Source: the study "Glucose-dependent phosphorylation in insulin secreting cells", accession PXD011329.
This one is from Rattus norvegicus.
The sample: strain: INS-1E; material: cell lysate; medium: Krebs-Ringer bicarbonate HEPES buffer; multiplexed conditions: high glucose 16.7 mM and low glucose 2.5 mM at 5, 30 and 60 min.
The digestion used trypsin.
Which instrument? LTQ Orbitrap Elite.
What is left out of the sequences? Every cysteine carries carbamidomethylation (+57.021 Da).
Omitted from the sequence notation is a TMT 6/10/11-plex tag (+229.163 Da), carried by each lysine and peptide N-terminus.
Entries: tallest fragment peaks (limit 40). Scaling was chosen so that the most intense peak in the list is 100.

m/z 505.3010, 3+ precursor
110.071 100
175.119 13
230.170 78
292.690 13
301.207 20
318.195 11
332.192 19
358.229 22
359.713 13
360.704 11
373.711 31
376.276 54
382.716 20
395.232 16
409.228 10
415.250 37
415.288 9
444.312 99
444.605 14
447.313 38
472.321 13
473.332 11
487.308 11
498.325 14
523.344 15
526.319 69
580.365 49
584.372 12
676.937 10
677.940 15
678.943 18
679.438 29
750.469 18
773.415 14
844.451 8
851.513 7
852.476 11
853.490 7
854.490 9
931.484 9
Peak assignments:
376.28  y1 +K
523.34  y2 +F
580.37  y3 +G
679.44  y4 +V
750.47  y5 +A
851.51  y6 +T
301.21  b1 +A
526.32  b3 +PQ
332.19  b4 2+ +H
382.72  b5 2+ +T
373.71  b5-H2O 2+
409.23  b6-H2O 2+
498.33  a3
110.07  imm(H)
230.17  intact tag
Ranked matches:
- APQHTAVGFK 99%
Molecular formula: C64[13C]8H114N16[15N]2O17
Intensity explained: 55%
Backbone bonds with an ion: 8 of 9
From protein: 26S proteasome non-ATPase regulatory subunit 3 (Psmd3, A6HIT6)
Location: 312-321
Protein's organism: Rattus norvegicus